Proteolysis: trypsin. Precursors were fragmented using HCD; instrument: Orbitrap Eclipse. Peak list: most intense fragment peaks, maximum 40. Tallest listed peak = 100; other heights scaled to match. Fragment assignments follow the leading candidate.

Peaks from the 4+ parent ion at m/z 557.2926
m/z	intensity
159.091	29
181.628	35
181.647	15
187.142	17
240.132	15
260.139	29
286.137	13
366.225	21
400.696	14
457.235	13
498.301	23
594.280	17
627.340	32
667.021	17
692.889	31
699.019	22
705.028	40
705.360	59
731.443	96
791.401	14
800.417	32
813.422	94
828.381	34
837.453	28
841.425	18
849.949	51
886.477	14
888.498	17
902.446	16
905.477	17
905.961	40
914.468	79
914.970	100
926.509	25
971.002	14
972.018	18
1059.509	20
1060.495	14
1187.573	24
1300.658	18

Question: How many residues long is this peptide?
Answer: Number of residues: 18.

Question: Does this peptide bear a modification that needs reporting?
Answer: Yes. Modification(s): deamidation on N2.

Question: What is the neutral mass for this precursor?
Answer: First m/z − 1.00728, then × 4: 2225.141 Da.

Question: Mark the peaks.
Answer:
498.301  y4
813.422  y6
926.509  y7
849.949  y13 2+
914.468  y14 2+
971.002  y15 2+
705.028  y17 3+
286.137  b3
627.340  b6
1300.658  b11
800.417  b13 2+
841.425  y13-NH3 2+
905.477  y14-H2O 2+
905.961  y14-NH3 2+
791.401  b13-H2O 2+
159.091  immonium W
705.360  y17 3+ iso1
914.970  y14 2+ iso1

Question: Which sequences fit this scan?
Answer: IN[Deamidated]GIEVRPYEQIWEHLTK
Posterior probability: 0.98

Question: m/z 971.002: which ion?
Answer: You are looking at y15 2+ at m/z 971.002, which corresponds to the last 15 residues (IEVRPYEQIWEHLTK), charge 2+.

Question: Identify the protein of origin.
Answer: Putative Xaa-Pro aminopeptidase FRA1 (FRA1, Q07825), residues 380 to 397.

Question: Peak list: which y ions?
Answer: y4, y6, y7, y13, y14, y15 and y17.

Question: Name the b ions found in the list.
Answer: b3, b6, b11 and b13.